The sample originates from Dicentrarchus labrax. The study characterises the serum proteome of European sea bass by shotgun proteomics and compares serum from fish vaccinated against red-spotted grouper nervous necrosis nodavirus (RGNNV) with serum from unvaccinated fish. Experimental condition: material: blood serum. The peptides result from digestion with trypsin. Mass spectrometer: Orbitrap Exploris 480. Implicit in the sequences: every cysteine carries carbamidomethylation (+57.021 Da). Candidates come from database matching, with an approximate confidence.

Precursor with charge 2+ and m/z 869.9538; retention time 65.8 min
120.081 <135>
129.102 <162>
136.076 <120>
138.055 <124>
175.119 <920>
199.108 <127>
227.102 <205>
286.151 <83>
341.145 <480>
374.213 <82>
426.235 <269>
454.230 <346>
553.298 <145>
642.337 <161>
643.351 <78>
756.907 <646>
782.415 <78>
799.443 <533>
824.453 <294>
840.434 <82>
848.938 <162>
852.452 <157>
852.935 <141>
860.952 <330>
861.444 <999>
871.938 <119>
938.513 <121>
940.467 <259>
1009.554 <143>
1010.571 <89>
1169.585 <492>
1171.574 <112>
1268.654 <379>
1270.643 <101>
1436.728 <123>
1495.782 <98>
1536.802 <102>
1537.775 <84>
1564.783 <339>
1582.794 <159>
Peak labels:
p-NH3++: 861.444
y1: 175.119
y13++: 756.907
y7: 799.443
y10-NH3: 1169.585
b3: 341.145
y11-NH3: 1268.654
b4: 454.230
b14: 1564.783
p-H2O++: 860.952
a4: 426.235
b8: 940.467
b2: 227.102
b5: 553.298
y9-NH3: 1009.554
a2: 199.108
b13: 1436.728
y8-NH3: 938.513
a14: 1536.802
y13-NH3: 1495.782
y2-NH3: 286.151
y3: 374.213
y7-NH3: 782.415
Proposed peptides:
- PENIVCARPQSLAQR (99%)
Mods: only the fixed ones
Elemental formula: C72H123N25O23S
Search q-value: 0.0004
Source protein: LRRCT domain-containing protein (LOC127367924, A0A8C4H426)
Taxon: Dicentrarchus labrax
Order not shown by the fragments: P1-E2, C6-R8, P9-L12